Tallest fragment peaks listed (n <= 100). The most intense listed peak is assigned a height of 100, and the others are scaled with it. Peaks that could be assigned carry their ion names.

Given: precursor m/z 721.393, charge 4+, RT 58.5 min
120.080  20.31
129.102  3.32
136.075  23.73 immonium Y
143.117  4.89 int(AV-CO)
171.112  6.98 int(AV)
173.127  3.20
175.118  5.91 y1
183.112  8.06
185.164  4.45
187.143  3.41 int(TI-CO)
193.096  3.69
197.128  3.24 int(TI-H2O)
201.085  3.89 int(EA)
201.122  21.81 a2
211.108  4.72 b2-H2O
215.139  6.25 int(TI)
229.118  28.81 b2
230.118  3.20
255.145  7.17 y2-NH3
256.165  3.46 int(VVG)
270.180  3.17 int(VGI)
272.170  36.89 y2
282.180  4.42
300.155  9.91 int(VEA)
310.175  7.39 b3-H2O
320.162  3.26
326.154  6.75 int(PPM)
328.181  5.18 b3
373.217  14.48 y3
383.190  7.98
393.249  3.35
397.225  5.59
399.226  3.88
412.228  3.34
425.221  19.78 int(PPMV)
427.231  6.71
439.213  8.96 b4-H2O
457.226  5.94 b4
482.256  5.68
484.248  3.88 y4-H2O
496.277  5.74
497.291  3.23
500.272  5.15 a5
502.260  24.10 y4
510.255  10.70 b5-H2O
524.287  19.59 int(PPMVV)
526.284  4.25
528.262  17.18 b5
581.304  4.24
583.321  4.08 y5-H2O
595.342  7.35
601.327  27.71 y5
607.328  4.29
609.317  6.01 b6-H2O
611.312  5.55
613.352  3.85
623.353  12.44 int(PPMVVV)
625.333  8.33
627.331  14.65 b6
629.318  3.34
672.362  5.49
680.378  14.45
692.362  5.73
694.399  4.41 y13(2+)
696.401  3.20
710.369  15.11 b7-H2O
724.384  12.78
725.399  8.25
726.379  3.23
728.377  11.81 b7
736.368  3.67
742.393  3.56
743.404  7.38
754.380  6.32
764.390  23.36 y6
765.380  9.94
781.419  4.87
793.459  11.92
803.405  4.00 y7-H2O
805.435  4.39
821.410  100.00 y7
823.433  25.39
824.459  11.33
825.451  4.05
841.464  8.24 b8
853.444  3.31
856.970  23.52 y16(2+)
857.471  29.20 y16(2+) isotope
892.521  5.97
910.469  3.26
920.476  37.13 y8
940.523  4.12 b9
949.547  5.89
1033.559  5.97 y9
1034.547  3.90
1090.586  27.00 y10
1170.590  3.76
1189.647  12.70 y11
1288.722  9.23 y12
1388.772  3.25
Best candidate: EVVEAVTIVETPPMVVVGIVGYVETPR, probability 99%
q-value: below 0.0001; Species: Homo sapiens; Observed mass: 2881.543 Da; Order taken from the database: E1-V2, E10-T11, P12-M14

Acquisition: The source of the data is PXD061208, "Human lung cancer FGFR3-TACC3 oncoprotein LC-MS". The biological material was derived from Homo sapiens. Experimental condition: strain: A549; material: cell lysate immunoprecipitate; extract: anti-FLAG immunoprecipitation. Protein cleavage by trypsin. Precursors were fragmented using HCD; instrument: Orbitrap Exploris 480.